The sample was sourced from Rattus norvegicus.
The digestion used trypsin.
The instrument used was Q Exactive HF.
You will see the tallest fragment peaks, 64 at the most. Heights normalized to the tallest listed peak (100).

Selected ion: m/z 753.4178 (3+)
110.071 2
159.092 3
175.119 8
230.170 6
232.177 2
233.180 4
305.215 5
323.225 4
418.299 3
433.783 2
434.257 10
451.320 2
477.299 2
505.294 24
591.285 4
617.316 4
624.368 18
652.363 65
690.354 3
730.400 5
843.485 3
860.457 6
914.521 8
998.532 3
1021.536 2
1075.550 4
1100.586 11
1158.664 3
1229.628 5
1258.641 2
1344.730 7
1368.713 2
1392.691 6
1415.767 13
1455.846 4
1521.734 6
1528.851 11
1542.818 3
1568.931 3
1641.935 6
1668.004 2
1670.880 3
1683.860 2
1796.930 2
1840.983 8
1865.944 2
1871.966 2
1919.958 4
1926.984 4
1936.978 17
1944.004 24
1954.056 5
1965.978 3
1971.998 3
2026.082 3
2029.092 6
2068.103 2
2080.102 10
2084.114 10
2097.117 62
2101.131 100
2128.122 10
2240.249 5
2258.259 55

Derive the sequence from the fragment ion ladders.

The precursor is at m/z 753.4178, its charge is 3+, and its neutral mass is 2257.232 Da.

y ladder, read from the C-terminal end, beginning with water plus a proton (19.018):
y1 175.119: +156.101 = R
y? 617.316: +442.197 = residues left unassigned
y? 730.400: +113.084 = L/I
y? 843.485: +113.085 = L/I
y? 914.521: +71.036 = A
y? 1100.586: +186.065 = a gap (could be W, or A + D, or E + G, in either order)
y? 1229.628: +129.042 = E
y? 1392.691: +163.063 = Y
y? 1521.734: +129.043 = E
Difference between MH+ and the last y ion: 736.50 = K(+304.21) with the terminal +304.21

b series, N-terminal end first, starting from the mass of a proton (1.007):
b? 1158.664: +1157.657 = residues left unassigned
b? 1344.730: +186.066 = a gap (could be W, or A + D, or E + G, in either order)
b? 1415.767: +71.037 = A
b? 1528.851: +113.084 = L/I
b? 1641.935: +113.084 = L/I
b? 2084.114: +442.179 = residues left unassigned
Remaining mass between the last b ion and MH+ - H2O: 156.11 = R

Putting the steps together: [TMTpro]-K[TMTpro]EYE(186.066 Da)ALL(442.179 Da)R. This is not a full sequence. I and L are not distinguished.

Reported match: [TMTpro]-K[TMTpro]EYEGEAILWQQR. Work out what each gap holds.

186.066 = GE (calculated 186.064)
442.179 = WQQ (calculated 442.196)
Its calculated mass is 2257.235 Da, and the precursor gives 2257.232.

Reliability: high
Annotated peaks:
mz,ion
175.119,y1+
617.316,y4+
730.400,y5+
843.485,y6+
914.521,y7+
1100.586,y9+
1229.628,y10+
1392.691,y11+
1521.734,y12+
433.783,b2++
1158.664,b4+
1344.730,b6+
1415.767,b7+
1528.851,b8+
1641.935,b9+
2084.114,b12+
159.092,imm(W)
305.215,cleaved tag